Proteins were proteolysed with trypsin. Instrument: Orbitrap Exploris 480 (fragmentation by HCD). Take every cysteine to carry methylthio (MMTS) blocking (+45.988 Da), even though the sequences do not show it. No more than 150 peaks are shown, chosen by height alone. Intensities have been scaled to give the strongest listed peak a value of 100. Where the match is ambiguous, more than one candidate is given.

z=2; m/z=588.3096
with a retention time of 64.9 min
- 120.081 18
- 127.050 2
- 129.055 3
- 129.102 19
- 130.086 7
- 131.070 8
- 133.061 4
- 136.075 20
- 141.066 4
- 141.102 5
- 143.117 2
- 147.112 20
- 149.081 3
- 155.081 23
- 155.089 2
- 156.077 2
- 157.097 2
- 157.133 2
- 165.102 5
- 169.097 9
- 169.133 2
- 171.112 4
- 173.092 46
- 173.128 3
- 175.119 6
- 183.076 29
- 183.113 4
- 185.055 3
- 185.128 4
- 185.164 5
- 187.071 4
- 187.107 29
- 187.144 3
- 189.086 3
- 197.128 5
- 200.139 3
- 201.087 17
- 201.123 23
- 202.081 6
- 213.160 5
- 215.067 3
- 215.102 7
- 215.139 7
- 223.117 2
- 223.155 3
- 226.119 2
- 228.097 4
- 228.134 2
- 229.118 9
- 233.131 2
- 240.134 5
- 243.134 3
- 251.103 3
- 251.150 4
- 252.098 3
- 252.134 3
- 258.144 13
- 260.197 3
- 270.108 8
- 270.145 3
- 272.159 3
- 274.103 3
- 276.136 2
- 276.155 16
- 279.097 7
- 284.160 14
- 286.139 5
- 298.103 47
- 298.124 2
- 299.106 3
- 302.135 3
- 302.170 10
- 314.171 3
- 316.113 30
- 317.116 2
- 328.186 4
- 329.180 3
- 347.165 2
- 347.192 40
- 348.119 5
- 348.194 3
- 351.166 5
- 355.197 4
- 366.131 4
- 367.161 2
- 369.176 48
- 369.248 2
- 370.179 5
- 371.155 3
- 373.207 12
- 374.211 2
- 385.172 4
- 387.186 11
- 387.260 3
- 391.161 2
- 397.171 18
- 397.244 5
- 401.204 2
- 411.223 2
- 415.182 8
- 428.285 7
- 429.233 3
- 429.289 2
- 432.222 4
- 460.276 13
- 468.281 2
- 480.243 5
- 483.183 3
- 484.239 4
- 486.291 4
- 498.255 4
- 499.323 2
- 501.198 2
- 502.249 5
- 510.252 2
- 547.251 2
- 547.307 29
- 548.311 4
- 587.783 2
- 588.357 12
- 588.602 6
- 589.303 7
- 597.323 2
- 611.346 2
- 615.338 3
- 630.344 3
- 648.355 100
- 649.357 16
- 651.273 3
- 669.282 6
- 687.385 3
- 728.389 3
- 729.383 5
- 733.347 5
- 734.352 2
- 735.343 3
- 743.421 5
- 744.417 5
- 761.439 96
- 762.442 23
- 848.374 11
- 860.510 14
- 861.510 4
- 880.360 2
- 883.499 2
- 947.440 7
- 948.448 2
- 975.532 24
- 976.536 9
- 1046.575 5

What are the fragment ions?
m/z 147.11: y1
m/z 276.16: y2
m/z 347.19: y3
m/z 460.28: y4
m/z 547.31: y5
m/z 648.36: y6
m/z 761.44: y7
m/z 860.51: y8
m/z 975.53: y9
m/z 1046.58: y10
m/z 201.09: b2
m/z 316.11: b3
m/z 415.18: b4
m/z 129.10: y1-18
m/z 130.09: y1-17
m/z 258.14: y2-18
m/z 329.18: y3-18
m/z 630.34: y6-18
m/z 183.08: b2-18
m/z 298.10: b3-18
m/z 397.17: b4-18
m/z 510.25: b5-18
m/z 173.09: a2
m/z 387.19: a4
m/z 157.13: internal-IA-28
m/z 173.13: internal-SI-28
m/z 183.11: internal-SI-18
m/z 185.13: internal-IA
m/z 185.16: internal-VI-28
m/z 187.07: internal-AD
m/z 187.11: internal-DV-28
m/z 187.14: internal-IT-28
m/z 189.09: internal-TS
m/z 197.13: internal-IT-18
m/z 201.12: internal-SI
m/z 213.16: internal-VI
m/z 215.10: internal-DV
m/z 215.14: internal-IT
m/z 272.16: internal-SIA
m/z 284.16: internal-ITS-18
m/z 286.14: internal-ADV
m/z 302.17: internal-ITS
m/z 314.17: internal-IAE
m/z 328.19: internal-DVI
m/z 373.21: internal-TSIA
m/z 401.20: internal-SIAE
m/z 429.23: internal-DVIT
m/z 299.11: b3-18 iso1
m/z 317.12: b3 iso1
m/z 348.19: y3 iso1
m/z 374.21: internal-TSIA iso1
m/z 548.31: y5 iso1
m/z 649.36: y6 iso1
m/z 762.44: y7 iso1
m/z 861.51: y8 iso1
m/z 976.54: y9 iso1

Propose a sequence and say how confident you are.
1) EADVITSIAEK	99%